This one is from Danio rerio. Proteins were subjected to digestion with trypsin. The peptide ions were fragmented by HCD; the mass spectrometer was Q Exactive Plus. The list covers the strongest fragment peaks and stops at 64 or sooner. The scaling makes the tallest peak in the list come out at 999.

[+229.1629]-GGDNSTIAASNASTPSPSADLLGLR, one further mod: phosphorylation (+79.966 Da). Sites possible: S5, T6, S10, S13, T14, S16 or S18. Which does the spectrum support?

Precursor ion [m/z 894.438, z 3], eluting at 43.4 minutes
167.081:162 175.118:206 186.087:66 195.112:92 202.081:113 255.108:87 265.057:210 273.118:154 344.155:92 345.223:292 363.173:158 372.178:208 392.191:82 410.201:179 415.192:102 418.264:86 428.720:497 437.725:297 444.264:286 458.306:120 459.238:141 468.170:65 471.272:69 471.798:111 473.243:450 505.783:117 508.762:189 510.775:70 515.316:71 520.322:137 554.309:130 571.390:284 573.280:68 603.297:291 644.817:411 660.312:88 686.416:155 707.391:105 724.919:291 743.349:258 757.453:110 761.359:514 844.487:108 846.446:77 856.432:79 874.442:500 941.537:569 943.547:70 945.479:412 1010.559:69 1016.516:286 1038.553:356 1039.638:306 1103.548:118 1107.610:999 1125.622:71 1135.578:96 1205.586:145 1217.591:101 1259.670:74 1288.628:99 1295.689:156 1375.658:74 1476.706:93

Ion(s) y11^2 at 603.297, y11 at 1205.586 and b14 at 1476.706: match for S16, no match for T14. A modification at S16 accounts for y9^2 at 471.272, y8 at 844.487 and y9 at 941.537, whereas one at S18 does not. y11^2 at 603.297, y11 at 1205.586 and b14 at 1476.706: consistent with S16, not with S13. S16 bears the modification, and the peptide is [+229.1629]-GGDNSTIAASNASTPS[+79.9663]PSADLLGLR.

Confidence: near certain
Peak identities: [(175.118, "y1"), (186.087, "int NA"), (202.081, "int NS"), (255.108, "int ASN-18"), (265.057, "int PS[+79.9663]"), (273.118, "int ASN"), (344.155, "int AASN"), (345.223, "y3"), (458.306, "y4"), (459.238, "b3"), (471.272, "y9^2"), (505.783, "y10-98^2"), (554.309, "y11-98^2"), (571.390, "y5"), (573.280, "b4"), (603.297, "y11^2"), (644.817, "y12-18^2"), (660.312, "b5"), (686.416, "y6"), (743.349, "b6-18"), (757.453, "y7"), (761.359, "b6"), (844.487, "y8"), (846.446, "a7"), (856.432, "b7-18"), (874.442, "b7"), (941.537, "y9"), (945.479, "b8"), (1010.559, "y10-98"), (1016.516, "b9"), (1103.548, "b10"), (1107.610, "y11-98"), (1205.586, "y11"), (1217.591, "b11"), (1288.628, "b12"), (1295.689, "y13-98"), (1375.658, "b13"), (1476.706, "b14")]